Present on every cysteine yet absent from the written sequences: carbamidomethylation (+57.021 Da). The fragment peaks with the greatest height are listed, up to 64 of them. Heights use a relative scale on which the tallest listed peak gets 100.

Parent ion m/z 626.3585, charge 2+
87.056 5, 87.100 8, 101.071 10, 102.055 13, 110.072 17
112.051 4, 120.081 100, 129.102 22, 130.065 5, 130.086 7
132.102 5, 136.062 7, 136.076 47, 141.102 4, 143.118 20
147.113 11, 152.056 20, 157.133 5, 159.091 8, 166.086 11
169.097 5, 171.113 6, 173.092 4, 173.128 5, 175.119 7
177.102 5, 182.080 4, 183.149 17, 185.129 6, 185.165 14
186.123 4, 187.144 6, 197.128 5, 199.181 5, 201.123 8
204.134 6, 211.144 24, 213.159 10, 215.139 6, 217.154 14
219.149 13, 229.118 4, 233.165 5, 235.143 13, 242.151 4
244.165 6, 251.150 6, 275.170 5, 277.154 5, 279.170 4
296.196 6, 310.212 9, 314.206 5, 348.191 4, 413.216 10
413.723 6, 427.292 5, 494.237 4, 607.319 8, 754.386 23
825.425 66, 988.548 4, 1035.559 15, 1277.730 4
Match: HLQDLFAPLVV
Confidence in the match: 0.99
Chemical formula: C60H94N14O15; Precursor error: +0.1 ppm; Explained intensity: 40%; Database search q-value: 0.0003; From protein: Calcium-dependent secretion activator 1 (Cadps, Q80TJ1); Residues: 974-984; Organism: Mus musculus; Neutral mass: 1250.702 Da; Termini: one end was not made by the enzyme; Residues the ladder does not order: H1-L2, Q3-D4, P8-L9
Interpreted peaks: imm(Q) (101.071), imm(H) (110.072), imm(F) (120.081), y2 (217.154), b2 (251.150), internal PLV (310.212), b7++ (413.216), y4 (427.292), b4 (494.237), b5 (607.319), b6 (754.386), b7 (825.425), b9 (1035.559)

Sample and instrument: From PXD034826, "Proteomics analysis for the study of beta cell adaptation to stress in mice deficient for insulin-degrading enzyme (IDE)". Sample species: Mus musculus. Sample conditions: strain: NOD; material: pancreatic islets. Protein digestion was performed with trypsin. Mass spectrometer used: timsTOF. Multiply charged fragments may be listed at their singly charged m/z, since the data were charge-deconvoluted.